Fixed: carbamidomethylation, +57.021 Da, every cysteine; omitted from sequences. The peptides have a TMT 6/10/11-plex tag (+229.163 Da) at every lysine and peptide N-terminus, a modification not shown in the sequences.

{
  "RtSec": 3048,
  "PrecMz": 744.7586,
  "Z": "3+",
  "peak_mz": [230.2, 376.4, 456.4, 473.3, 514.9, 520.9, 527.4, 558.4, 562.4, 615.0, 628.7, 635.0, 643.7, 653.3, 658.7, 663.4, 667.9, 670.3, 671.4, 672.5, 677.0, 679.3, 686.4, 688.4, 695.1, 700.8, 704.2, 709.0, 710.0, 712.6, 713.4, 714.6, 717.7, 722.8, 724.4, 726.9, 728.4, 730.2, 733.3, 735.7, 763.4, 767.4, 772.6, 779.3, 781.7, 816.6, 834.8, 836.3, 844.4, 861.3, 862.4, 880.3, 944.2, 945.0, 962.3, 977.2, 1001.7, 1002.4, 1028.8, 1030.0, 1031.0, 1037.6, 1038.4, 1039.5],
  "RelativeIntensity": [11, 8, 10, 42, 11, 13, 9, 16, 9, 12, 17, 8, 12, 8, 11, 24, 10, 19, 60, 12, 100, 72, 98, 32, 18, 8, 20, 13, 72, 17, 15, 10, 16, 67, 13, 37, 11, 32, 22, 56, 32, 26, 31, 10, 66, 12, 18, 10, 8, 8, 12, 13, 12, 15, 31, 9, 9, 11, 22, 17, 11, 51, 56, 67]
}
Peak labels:
- 376.4: y1
- 473.3: y2
- 671.4: y4
- 1028.8: y5
- 514.9: y5++
- 558.4: y6++
- 615.0: y7++
- 695.1: y8++
- 816.6: y10++
- 945.0: y13++
- 730.2: b5
- 844.4: b6
- 781.7: b10++
- 880.3: b12++
- 653.3: y4-H2O
- 772.6: b10-H2O++
- 672.5: y4 iso1
- 1030.0: y5 iso1
Top hit: NGSIENCLSKPTPK (99%)
Modified residues: only the fixed ones
Molecular formula: C88[13C]12H169N22[15N]3O29S
Mass error: -0.6 ppm
Explained intensity: 25%
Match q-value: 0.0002
Source protein: Protein Jumonji (JARID2, Q92833)

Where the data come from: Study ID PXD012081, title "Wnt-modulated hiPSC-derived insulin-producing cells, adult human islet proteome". Sample from Homo sapiens. Recorded for this sample: run type: fraction series; material: hiPSC-derived pancreatic endocrine cells and adult pancreatic islets (mixed in TMT pool); extract: basic pH reversed-phase peptide fraction. Proteins were digested with trypsin. The fragmentation method was CID, and the measurements were made on Orbitrap Fusion. Fragment m/z values are accurate only to about 0.5.